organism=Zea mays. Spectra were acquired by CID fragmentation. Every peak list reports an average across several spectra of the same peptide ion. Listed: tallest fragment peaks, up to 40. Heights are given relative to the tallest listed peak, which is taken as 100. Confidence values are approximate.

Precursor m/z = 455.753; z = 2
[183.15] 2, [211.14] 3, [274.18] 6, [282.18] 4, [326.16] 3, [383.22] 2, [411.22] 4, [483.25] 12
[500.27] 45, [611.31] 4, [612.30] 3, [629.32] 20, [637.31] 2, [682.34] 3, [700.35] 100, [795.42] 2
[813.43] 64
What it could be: {"PLAEPEVR": 0.99}
Share of listed intensity explained: 99% | Stretches of unproven order: P5-E6, V7-R8
Fragment assignments: 183.15 a(2) | 211.14 b(2) | 274.18 y(2) | 282.18 b(3) | 326.16 PEV internal | 383.22 a(4) | 411.22 b(4) | 483.25 y(4)-17 | 500.27 y(4) | 611.31 y(5)-18 | 629.32 y(5) | 637.31 b(6) | 682.34 y(6)-18 | 700.35 y(6) | 795.42 y(7)-18 | 813.43 y(7)